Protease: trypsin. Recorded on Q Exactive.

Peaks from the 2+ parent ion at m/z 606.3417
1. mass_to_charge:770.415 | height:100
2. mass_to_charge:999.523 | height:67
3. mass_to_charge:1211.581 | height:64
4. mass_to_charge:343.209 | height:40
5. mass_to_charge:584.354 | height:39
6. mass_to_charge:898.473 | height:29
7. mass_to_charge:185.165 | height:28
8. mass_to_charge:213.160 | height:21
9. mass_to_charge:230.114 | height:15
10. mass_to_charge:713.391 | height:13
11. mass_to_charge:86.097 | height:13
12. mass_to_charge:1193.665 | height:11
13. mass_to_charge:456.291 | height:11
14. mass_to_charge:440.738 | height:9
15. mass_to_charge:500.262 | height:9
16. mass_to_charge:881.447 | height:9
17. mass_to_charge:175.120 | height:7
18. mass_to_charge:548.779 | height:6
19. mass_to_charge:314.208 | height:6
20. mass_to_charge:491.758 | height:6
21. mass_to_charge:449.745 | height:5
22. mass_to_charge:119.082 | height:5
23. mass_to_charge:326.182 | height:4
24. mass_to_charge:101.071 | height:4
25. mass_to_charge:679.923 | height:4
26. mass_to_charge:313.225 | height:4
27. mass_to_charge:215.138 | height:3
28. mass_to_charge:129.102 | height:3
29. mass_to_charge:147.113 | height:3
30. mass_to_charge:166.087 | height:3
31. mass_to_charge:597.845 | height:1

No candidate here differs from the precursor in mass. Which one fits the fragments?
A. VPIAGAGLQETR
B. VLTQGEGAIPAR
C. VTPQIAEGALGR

Chosen: B (VLTQGEGAIPAR). In terms of matched b and y ions, the counts are 1 for A, 12 for B and 1 for C.

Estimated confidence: 99%
Annotated peaks:
ion	m/z
immonium L/I	86.097
immonium Q	101.071
y_1+	175.120
a_2+	185.165
b_2+	213.160
internal LT	215.138
internal TQ	230.114
b_3+	314.208
y_3-NH3+	326.182
y_3+	343.209
y_9-H2O++	440.738
y_9++	449.745
y_4+	456.291
y_10-NH3++	491.758
y_10++	500.262
y_6+	584.354
y_7+	713.391
y_8+	770.415
y_9-NH3+	881.447
y_9+	898.473
y_10+	999.523